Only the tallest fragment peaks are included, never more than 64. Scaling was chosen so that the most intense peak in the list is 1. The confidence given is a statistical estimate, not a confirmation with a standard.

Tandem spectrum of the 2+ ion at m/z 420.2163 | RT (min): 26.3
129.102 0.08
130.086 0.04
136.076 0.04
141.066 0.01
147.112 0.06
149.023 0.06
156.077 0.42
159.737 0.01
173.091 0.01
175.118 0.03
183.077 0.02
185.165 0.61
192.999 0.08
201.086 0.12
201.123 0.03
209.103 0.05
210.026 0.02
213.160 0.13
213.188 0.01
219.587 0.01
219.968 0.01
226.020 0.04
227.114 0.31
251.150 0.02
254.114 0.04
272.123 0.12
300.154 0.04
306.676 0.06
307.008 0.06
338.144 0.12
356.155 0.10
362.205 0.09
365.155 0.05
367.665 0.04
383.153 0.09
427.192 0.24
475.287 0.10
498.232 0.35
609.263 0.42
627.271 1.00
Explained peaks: 156.08 is y1 | 227.11 is y2 | 356.16 is y3 | 427.19 is y4 | 498.23 is y5 | 627.27 is y6 | 213.16 is b2 | 209.10 is y2-H2O | 338.14 is y3-H2O | 609.26 is y6-H2O | 185.17 is a2 | 173.09 is internal EA-CO | 183.08 is internal EA-H2O | 201.09 is internal EA | 254.11 is internal EAA-H2O | 272.12 is internal EAA | 300.15 is internal VEA
Top candidate: LVEAAEAH
Est. probability: 99%
Modifications: none
Calculated mass: 838.4185 Da
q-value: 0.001
Taxon: Homo sapiens
Neutral mass: 838.418 Da
Order not fixed by the main ion series: L1-V2

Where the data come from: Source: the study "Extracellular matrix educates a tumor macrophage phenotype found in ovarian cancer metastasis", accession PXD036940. The sample under study is from Homo sapiens. Sample details: clinical group: ovarian cancer metastasis; extract: ECM enrichment, urea solubilization, trypsin digest. Digestion protease: trypsin. Instrument for these spectra: Q Exactive.